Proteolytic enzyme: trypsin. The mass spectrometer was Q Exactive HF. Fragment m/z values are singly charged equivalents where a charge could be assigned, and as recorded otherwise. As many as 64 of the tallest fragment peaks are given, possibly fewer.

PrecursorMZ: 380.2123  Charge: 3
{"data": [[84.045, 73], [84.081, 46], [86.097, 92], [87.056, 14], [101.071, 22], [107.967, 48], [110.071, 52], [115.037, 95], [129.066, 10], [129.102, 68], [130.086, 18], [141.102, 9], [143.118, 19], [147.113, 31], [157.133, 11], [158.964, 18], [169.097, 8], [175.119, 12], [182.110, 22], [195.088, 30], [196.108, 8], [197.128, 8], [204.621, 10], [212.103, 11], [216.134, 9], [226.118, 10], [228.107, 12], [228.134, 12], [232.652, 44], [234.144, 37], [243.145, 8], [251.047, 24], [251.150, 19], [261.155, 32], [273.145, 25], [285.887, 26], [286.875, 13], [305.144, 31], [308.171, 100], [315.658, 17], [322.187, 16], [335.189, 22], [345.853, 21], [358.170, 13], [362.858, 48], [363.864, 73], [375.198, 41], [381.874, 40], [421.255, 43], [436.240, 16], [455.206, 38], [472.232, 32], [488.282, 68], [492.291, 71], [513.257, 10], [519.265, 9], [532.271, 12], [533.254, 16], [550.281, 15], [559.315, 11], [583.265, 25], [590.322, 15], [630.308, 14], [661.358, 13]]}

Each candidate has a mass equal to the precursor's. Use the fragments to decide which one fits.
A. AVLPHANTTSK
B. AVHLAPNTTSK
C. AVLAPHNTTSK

B, peptide AVHLAPNTTSK. The matched b and y ions number 5 for A, 8 for B and 5 for C.

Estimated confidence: confident, 99%
Peak assignments:
308.171  b3
86.097  immonium L/I
492.291  b5
129.102  y1-H2O
110.071  immonium H
84.081  immonium K-NH3
421.255  b4
234.144  y2
147.113  y1
335.189  y3
143.118  a2
130.086  y1-NH3
315.658  y6-NH3++
436.240  y4
322.187  HLA internal
533.254  y5-NH3
550.281  y5
630.308  y6-NH3
87.056  immonium N
532.271  y5-H2O
216.134  y2-H2O